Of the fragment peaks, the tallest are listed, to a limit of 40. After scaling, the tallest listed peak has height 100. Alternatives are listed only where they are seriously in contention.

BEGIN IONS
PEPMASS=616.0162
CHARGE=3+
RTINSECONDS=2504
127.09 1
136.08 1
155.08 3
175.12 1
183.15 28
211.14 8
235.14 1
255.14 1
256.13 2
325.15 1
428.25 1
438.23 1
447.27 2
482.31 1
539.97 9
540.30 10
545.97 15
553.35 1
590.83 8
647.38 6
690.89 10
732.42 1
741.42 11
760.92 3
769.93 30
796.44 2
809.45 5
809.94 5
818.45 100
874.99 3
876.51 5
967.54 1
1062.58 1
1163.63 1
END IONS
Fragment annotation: 175.12: y1+, 482.31: y4+, 553.35: y5+, 447.27: y8++, 540.30: y9++, 590.83: y10++, 647.38: y11++, 690.89: y12++, 741.42: y13++, 769.93: y14++, 818.45: y15++, 545.97: y15+++, 874.99: y16++, 211.14: b2+, 255.14: y2-NH3+, 876.51: y8-NH3+, 1062.58: y9-NH3+, 1163.63: y10-NH3+, 760.92: y14-H2O++, 809.45: y15-H2O++, 809.94: y15-NH3++, 183.15: a2+, 127.09: int. PG-CO, 155.08: int. PG, 256.13: int. PGT
Peptide: PLPGTSLTWPSRAPLPR
Estimated confidence: 0.99
PTMs: none; Formula: C85H136N24O22; Calculated monoisotopic mass: 1845.0261 Da; Precursor error: +0.4 ppm; Residues the ladder does not order: P10-R12, P14-P16

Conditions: Experimental condition: run type: standard. Peptides were fragmented with HCD. Origin: chemical peptide synthesis.